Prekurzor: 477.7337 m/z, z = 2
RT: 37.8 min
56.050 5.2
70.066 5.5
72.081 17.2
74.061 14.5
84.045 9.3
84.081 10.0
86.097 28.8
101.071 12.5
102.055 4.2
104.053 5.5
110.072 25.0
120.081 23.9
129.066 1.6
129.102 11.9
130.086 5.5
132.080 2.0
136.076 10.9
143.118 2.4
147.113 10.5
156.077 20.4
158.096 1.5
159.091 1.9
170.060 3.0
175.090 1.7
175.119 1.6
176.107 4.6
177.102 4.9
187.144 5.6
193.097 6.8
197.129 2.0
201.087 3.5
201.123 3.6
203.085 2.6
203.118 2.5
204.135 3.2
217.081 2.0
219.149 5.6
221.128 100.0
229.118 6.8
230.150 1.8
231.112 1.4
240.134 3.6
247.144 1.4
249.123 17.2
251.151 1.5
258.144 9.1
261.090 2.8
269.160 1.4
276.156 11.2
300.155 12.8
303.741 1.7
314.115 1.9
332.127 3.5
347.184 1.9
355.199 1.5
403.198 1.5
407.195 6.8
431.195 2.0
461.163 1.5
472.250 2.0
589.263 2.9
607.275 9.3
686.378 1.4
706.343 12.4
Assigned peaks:
| m/z | ion |
|---|---|
| 147.113 | y1 |
| 276.156 | y2 |
| 407.195 | y3 |
| 607.275 | y5 |
| 706.343 | y6 |
| 249.123 | b2 |
| 129.102 | y1-H2O |
| 130.086 | y1-NH3 |
| 258.144 | y2-H2O |
| 589.263 | y5-H2O |
| 231.112 | b2-H2O |
| 74.061 | a1 |
| 221.128 | a2 |
| 175.090 | AM-CO internal |
| 201.087 | EA internal |
| 201.123 | VE-CO internal |
| 203.085 | AM internal |
| 219.149 | FV-CO internal |
| 229.118 | VE internal |
| 247.144 | FV internal |
| 261.090 | ME internal |
| 300.155 | VEA internal |
| 314.115 | EAM-H2O internal |
| 332.127 | EAM internal |
| 431.195 | VEAM internal |
| 72.081 | immonium V |
| 84.045 | immonium E-H2O |
| 84.081 | immonium K-NH3 |
| 102.055 | immonium E |
| 104.053 | immonium M |
| 120.081 | immonium F |
Rank 1: TFVEAMEK
Match confidence: 99%
Lower-ranked matches: none found
Mods: none
Elemental formula: C42H67N9O14S
Monoisotopic mass: 953.4528 Da
Precursor error: +0.0 ppm
Explained intensity: 66%
Bond coverage: 5 of 7
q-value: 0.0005
Residues the ladder does not order: T1-F2, E4-A5

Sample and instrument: The sample was obtained from Fructobacillus tropaeoli. The sample: strain: CRL 2034; material: cell-free extract; medium: MRSf; time: 24 h growth; extract: size-exclusion chromatography selenium peak fraction, trypsin digest. Enzyme used for proteolysis: trypsin. The measurements used Q Exactive HF as the mass spectrometer and HCD for fragmentation.